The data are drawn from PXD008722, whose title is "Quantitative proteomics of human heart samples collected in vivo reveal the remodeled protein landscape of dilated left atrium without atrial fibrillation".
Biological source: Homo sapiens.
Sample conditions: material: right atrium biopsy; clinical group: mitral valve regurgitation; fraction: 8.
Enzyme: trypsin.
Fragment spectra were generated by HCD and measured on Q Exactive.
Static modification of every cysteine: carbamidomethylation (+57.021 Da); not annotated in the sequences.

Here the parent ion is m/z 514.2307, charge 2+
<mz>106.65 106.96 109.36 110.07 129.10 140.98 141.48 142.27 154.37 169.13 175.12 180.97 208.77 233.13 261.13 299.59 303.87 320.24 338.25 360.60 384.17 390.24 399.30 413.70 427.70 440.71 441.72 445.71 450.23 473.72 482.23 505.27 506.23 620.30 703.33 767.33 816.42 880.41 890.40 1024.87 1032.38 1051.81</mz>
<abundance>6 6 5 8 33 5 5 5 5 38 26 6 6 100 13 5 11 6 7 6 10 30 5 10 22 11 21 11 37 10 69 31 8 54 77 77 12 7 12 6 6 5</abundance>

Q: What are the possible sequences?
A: M[Oxidation]IM[Oxidation]DDSKR
Probability: 0.99

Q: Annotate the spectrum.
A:
y1	175.12
y3	390.24
y4	505.27
y5	620.30
y6	767.33
y6²⁺	384.17
y7	880.41
y7²⁺	440.71
b2	261.13
y6-CH4SO	703.33
y7-CH4SO	816.42
a2	233.13
prec-CH4SO²⁺	482.23

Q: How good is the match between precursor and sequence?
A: The error is -0.6 ppm, given a calculated m/z of 514.2310.

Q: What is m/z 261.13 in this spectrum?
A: Assignment for m/z 261.13: b2, i.e. the first 2 residues (MI), charge 1+.

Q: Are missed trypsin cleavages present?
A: Cleavage was missed after K7, for a total of 1.